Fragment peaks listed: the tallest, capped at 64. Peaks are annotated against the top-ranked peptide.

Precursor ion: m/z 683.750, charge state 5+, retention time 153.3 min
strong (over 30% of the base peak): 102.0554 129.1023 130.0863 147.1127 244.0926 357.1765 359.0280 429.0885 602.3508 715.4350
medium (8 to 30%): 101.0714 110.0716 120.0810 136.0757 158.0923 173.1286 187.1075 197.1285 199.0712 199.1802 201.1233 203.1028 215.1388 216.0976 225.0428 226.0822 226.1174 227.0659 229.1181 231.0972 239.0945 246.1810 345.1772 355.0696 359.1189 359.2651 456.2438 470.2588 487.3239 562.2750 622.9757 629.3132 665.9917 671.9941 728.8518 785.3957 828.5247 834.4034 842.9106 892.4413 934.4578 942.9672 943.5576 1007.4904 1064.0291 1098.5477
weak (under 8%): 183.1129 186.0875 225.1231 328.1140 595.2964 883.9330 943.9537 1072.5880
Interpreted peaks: {"147.1127": "y1 +K", "246.1810": "y2 +V", "359.2651": "y3 +L", "487.3239": "y4 +Q", "602.3508": "y5 +D", "715.4350": "y6 +L", "828.5247": "y7 +L", "1072.5880": "y9 +ED", "345.1772": "b3 +KTD", "1098.5477": "b9", "728.8518": "b12++ +KDD", "785.3957": "b13++ +L", "842.9106": "b14++ +D", "562.2750": "b14+++", "892.4413": "b15++ +V", "595.2964": "b15+++", "942.9672": "b16++ +T", "1007.4904": "b17++ +E", "671.9941": "b17+++", "1064.0291": "b18++ +L", "129.1023": "y1-H2O", "130.0863": "y1-NH3", "456.2438": "b4-NH3", "834.4034": "b14-NH3++", "883.9330": "b15-NH3++", "934.4578": "b16-NH3++", "173.1286": "int. VT-CO", "183.1129": "int. VT-H2O", "197.1285": "int. LT-H2O", "201.1233": "int. VT", "203.1028": "int. TE-CO", "215.1388": "int. LT", "216.0976": "int. DQ-CO", "229.1181": "int. DL", "231.0972": "int. TE", "244.0926": "int. DQ", "357.1765": "int. LDQ", "470.2588": "int. LLDQ", "101.0714": "immonium Q", "102.0554": "immonium E"}
Sequence: KTDKPRQEDKDDLDVTELTN[Deamidated]EDLLDQLVK
Confidence: 60%
Alternative assignments: KTDKPRQEDKDDLDVTELTNEDLLDQLVK selected as M+1 (prob. 40%)
Observed mass: 3413.714 Da

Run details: Taxonomy: Homo sapiens. Experimental condition: material: peripheral blood mononuclear cells; treatment: untreated control; extract: nuclear proteins; method: Q Exactive LC-MS/MS. The enzyme used for digestion was trypsin. Peptide fragmentation: HCD.